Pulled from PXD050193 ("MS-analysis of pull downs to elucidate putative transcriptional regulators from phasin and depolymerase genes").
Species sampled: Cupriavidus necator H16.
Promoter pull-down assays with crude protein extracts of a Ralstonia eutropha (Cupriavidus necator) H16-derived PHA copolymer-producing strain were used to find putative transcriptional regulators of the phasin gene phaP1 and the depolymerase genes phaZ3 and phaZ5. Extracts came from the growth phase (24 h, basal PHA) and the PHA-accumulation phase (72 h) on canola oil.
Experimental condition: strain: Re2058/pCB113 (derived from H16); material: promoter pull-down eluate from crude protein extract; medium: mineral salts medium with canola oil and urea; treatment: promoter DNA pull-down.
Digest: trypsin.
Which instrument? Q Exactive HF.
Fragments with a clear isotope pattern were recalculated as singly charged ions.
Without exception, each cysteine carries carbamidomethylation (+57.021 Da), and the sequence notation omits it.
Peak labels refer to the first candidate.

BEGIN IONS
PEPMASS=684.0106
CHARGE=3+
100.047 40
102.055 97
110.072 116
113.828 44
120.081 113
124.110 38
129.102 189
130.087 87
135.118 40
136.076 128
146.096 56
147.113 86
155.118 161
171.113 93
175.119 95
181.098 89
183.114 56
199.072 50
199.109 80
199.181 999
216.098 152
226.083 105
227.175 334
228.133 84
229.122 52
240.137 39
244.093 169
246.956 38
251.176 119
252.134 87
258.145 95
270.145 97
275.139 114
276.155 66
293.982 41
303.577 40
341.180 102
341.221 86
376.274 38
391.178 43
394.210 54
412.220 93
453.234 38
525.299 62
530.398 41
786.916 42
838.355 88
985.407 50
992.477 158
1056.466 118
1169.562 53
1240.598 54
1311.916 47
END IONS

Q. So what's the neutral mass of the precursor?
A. That works out to 2049.010 Da: (m/z − 1.00728) × 3.

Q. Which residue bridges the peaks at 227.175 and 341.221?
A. The spacing comes out at 114.046. That corresponds to asparagine (N), residue mass 114.043.

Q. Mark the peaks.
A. 147.113 = y1; 276.155 = y2; 391.178 = y3; 838.355 = y7; 1056.466 = y9; 1169.562 = y10; 1240.598 = y11; 227.175 = b2; 341.221 = b3; 129.102 = y1-18; 130.087 = y1-17; 258.145 = y2-18; 453.234 = b4-17; 199.181 = a2; 171.113 = internal PT-28; 181.098 = internal PT-18; 199.109 = internal PT; 216.098 = internal NE-28; 226.083 = internal NE-18; 228.133 = internal IN; 244.093 = internal NE; 252.134 = internal PTA-18; 270.145 = internal PTA; 341.180 = internal PTAA; 412.220 = internal PTAAA; 102.055 = immonium E; 120.081 = immonium F

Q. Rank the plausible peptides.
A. IINEPTAAALAFGM(ox)DKN(deam)EK (prob. 99%)

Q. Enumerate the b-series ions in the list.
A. b2 and b3.